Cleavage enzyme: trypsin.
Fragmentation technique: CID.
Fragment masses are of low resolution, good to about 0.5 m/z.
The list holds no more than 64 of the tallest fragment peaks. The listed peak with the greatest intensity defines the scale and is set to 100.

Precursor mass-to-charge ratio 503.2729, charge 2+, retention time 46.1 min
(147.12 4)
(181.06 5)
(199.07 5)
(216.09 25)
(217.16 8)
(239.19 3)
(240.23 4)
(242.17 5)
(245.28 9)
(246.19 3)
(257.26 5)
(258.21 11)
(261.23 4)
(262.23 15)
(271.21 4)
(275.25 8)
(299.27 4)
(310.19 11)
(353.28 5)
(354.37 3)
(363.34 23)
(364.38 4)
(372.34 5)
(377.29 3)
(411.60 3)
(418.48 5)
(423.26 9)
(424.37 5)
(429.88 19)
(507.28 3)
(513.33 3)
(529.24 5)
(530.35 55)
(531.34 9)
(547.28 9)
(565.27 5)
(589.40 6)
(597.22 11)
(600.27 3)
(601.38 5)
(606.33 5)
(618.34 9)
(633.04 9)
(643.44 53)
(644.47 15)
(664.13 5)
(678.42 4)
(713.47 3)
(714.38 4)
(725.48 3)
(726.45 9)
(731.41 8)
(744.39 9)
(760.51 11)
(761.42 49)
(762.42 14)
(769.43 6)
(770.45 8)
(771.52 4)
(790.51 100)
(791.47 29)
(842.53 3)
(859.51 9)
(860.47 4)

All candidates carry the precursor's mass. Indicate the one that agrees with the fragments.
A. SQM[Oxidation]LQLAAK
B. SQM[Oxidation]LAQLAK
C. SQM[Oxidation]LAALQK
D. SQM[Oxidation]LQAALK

Choose C, SQM[Oxidation]LAALQK. The b and y ion matches total 7 for A, 8 for B, 11 for C and 7 for D.

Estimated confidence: 0.99
Annotation: 147.12 is y1, 199.07 is b2-NH3, 216.09 is b2, 258.21 is y2-NH3, 275.25 is y2, 513.33 is y5-NH3, 529.24 is b5-H2O, 530.35 is y5, 531.34 is y5 iso1, 547.28 is b5, 600.27 is b6-H2O, 601.38 is b6-NH3, 618.34 is b6, 643.44 is y6, 644.47 is y6 iso1, 713.47 is b7-H2O, 714.38 is b7-NH3, 731.41 is b7, 790.51 is y7, 791.47 is y7 iso1, 842.53 is b8-NH3, 859.51 is b8, 860.47 is b8 iso1